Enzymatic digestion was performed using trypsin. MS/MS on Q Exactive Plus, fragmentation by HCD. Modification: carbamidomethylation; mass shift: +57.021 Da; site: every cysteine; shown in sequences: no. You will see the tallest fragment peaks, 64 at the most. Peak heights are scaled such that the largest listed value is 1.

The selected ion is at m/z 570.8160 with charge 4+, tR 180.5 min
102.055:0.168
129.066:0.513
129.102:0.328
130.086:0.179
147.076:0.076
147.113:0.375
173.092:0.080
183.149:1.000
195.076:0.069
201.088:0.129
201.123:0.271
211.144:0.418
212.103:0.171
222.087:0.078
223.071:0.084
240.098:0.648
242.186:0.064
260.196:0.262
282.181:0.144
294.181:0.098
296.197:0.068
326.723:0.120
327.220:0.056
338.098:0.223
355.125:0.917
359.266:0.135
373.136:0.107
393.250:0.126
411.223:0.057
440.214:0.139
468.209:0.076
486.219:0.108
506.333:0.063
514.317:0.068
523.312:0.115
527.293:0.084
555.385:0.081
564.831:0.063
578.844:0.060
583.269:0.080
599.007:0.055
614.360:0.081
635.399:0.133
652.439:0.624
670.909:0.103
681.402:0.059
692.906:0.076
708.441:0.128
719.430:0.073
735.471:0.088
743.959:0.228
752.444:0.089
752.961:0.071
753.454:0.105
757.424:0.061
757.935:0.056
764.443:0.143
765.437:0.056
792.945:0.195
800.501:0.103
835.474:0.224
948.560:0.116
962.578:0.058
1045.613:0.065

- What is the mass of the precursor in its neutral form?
  Applying (m/z − 1.00728) × 4 yields 2279.235 Da.

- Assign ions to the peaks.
  a1: 102.055
y1-H2O: 129.102
y1-NH3: 130.086
y1: 147.113
internal AE-CO: 173.092
internal LP-CO: 183.149
internal AE: 201.088
internal LP: 211.144
b2-H2O: 240.098
y2-H2O: 242.186
y2: 260.196
internal PLA: 282.181
internal PPV: 294.181
internal PVV: 296.197
y6²⁺: 326.723
b3-H2O: 355.125
y3: 359.266
b3: 373.136
internal PPVV: 393.250
internal PLAE: 411.223
b4-H2O: 468.209
b4: 486.219
internal PPVVI: 506.333
y5: 555.385
b5: 583.269
y16³⁺: 599.007
y6: 652.439
y12²⁺: 692.906
y13-H3PO4²⁺: 708.441
y7-H3PO4: 735.471
y14-H3PO4²⁺: 743.959
y13²⁺: 757.424
y14²⁺: 792.945
y15-H3PO4²⁺: 800.501

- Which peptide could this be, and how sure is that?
  EQDLPLAEAVRPKT[Phospho]PPVVIK (secure, 99%)

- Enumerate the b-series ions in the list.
  b3, b4 and b5.